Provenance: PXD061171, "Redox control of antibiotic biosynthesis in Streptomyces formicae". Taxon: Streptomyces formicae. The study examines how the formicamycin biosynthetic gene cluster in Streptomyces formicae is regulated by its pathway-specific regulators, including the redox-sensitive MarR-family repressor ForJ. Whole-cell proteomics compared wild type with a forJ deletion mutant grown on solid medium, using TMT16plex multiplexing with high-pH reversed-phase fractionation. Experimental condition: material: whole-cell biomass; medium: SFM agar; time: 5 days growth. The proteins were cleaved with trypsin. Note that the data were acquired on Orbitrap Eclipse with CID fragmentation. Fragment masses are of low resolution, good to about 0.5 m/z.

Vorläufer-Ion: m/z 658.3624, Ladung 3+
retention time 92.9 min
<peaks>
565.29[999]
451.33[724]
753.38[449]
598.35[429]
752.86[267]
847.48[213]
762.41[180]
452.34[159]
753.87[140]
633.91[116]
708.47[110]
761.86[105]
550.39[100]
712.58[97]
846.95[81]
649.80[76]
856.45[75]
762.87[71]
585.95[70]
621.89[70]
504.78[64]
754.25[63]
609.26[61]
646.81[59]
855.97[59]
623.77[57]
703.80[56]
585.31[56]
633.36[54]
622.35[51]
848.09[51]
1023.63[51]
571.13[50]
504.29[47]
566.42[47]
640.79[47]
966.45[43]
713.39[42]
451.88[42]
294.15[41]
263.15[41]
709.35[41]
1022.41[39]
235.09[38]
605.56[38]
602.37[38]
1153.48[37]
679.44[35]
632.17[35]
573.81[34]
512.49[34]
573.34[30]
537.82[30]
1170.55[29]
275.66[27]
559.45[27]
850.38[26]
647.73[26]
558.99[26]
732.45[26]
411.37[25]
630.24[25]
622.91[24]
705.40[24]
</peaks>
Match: VYPGTDVAYWIGTVK[TMTpro] (firm)
Modified residues: a TMTpro tag on K15; Formula: C88[13C]7H142N18[15N]2O25; Error: +1.2 ppm; Matched intensity: 29%; Cleavages seen: 7 of 14; Protein match: Uncharacterized protein (KY5_6404c, A0A291QIL1); Taxon: Streptomyces formicae
Peak assignments: 235.09 a2 | 263.15 b2 | 451.33 y1 | 550.39 y2 | 585.95 y7²⁺ | 708.47 y4 | 709.35 y4 M+1 | 712.58 b13²⁺ | 732.45 b7 | 752.86 b14-H2O²⁺ | 761.86 b14²⁺ | 846.95 y13-H2O²⁺ | 855.97 y13²⁺ | 966.45 b9 | 1170.55 y7